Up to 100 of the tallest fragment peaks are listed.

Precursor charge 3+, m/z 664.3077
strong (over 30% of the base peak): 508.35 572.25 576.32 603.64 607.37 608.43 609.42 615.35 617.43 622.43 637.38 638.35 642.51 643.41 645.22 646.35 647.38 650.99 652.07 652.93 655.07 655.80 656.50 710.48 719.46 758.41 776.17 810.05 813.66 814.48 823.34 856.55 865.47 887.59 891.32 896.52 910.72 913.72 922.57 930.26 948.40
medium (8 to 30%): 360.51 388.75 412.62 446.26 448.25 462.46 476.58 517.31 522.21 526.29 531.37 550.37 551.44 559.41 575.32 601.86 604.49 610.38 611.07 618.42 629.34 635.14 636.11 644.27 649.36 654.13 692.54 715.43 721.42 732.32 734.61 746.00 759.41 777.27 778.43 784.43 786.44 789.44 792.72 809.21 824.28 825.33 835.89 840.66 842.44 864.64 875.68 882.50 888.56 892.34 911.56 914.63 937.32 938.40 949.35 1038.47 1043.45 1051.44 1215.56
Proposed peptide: AKWDAWN[+0.9840]GLGDISQDDAK (90%)
PTMs: deamidation on N7 | Elemental formula: C87H127N23O31 | Theoretical neutral mass: 1989.9068 Da | Matched intensity: 28% | Bonds covered: 11 of 17 | Neutral mass: 1989.901 Da
Marked peaks: 448.25 y4+, 576.32 y5+, 776.17 y7+, 891.32 y8+, 948.40 y9+, 531.37 y10++, 617.43 y12++, 710.48 y13++, 746.00 y14++, 896.52 y16++, 572.25 b5+, 758.41 b6+, 930.26 b8+, 1043.45 b9+, 1215.56 b11+, 608.43 b11++, 887.59 b16++, 522.21 b9++ or y10-H2O++, 759.41 b6+ M+1, 777.27 y7+ M+1, 892.34 y8+ M+1, 949.35 y9+ M+1

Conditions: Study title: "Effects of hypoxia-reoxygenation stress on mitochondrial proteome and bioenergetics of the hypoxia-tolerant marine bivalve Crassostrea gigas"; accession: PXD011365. Sample source (organism): Magallana gigas. Sample details: material: gill mitochondria; extract: phosphoprotein-enriched mitochondrial proteins. The peptides come from proteins digested with trypsin. Peptide fragmentation: CID. Low-resolution MS/MS; allow 0.5 m/z on fragment masses.